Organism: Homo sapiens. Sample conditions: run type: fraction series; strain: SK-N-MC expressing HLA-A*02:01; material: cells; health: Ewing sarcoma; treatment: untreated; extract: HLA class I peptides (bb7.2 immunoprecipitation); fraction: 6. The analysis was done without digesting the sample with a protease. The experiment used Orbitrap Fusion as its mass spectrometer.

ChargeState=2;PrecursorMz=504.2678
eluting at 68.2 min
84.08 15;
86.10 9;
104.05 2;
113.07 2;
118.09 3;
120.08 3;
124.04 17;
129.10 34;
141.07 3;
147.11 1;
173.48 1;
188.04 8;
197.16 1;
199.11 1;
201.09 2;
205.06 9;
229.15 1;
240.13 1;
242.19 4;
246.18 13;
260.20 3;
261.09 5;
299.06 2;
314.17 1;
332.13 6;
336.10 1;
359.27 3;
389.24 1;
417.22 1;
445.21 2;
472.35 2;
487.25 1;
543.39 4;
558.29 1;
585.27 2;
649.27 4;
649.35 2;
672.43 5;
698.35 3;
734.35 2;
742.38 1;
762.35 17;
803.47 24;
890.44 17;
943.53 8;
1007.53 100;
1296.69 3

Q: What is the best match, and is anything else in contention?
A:
1. GM(ox)MEALLKV (confident)

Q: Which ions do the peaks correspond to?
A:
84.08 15 [imm K-NH3];
86.10 9 [imm L/I];
104.05 2 [imm M];
113.07 2 [?];
118.09 3 [y1];
120.08 3 [?];
124.04 17 [?];
129.10 34 [?];
141.07 3 [b2-CH4SO];
147.11 1 [?];
173.48 1 [?];
188.04 8 [?];
197.16 1 [?];
199.11 1 [?];
201.09 2 [?];
205.06 9 [b2];
229.15 1 [y2-NH3];
240.13 1 [?];
242.19 4 [?];
246.18 13 [y2];
260.20 3 [?];
261.09 5 [?];
299.06 2 [?];
314.17 1 [internal EAL];
332.13 6 [internal MEA];
336.10 1 [b3];
359.27 3 [y3];
389.24 1 [?];
417.22 1 [?];
445.21 2 [internal MEAL];
472.35 2 [y4];
487.25 1 [?];
543.39 4 [y5];
558.29 1 [?];
585.27 2 [b6-CH4SO];
649.27 4 [b6];
649.35 2 [?];
672.43 5 [y6];
698.35 3 [b7-CH4SO];
734.35 2 [a7];
742.38 1 [?];
762.35 17 [b7];
803.47 24 [y7];
890.44 17 [b8];
943.53 8 [?];
1007.53 100 [precursor];
1296.69 3 [?]

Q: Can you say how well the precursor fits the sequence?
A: The theoretical value, m/z 504.2668, yields a relative error of +1.9 ppm.

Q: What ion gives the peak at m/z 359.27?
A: The identity of the m/z 359.27 peak is y3: the last 3 residues (LKV), charge 1+.

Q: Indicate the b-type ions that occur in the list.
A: b2, b3, b6, b7 and b8.

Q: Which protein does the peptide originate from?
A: E3 ubiquitin-protein ligase HUWE1 (HUWE1, Q7Z6Z7), residues 407 to 415.